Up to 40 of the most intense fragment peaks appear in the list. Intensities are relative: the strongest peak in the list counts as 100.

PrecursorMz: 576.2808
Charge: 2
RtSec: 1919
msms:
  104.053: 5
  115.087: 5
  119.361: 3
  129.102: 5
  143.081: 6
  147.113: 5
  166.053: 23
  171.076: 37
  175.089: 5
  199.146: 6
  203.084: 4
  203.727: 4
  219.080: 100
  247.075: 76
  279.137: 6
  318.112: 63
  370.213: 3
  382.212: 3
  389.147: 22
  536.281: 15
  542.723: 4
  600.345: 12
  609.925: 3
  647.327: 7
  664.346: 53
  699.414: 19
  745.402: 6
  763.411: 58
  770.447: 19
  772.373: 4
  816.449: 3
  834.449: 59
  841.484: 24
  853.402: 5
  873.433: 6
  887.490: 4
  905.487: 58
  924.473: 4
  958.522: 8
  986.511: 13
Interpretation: DMAAVQRTLM[+15.9949]
Confidence: 99%
PTMs: oxidation on M10 | Calculated monoisotopic mass: 1150.5475 Da | Neutral mass: 1150.547 Da | Residues whose order the peaks leave open: D1-M2
Fragment matches:
219.080	a2
247.075	b2
318.112	b3
834.449	y7
905.487	y8
763.411	y6
664.346	y5
841.484	y8-CH4SO
166.053	y1
389.147	b4
699.414	y6-CH4SO
770.447	y7-CH4SO
536.281	y4
986.511	b9
600.345	y5-CH4SO
279.137	y2
745.402	y6-H2O
143.081	int(AA)
873.433	b8
104.053	M immonium
175.089	int(MA-CO)
115.087	int(AA-CO)
203.084	int(MA)
772.373	b7
382.212	y6(2+)
816.449	y7-H2O

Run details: organism=Homo sapiens. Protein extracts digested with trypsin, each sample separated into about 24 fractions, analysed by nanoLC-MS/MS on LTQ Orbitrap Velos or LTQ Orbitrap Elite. Fragmentation mode: HCD.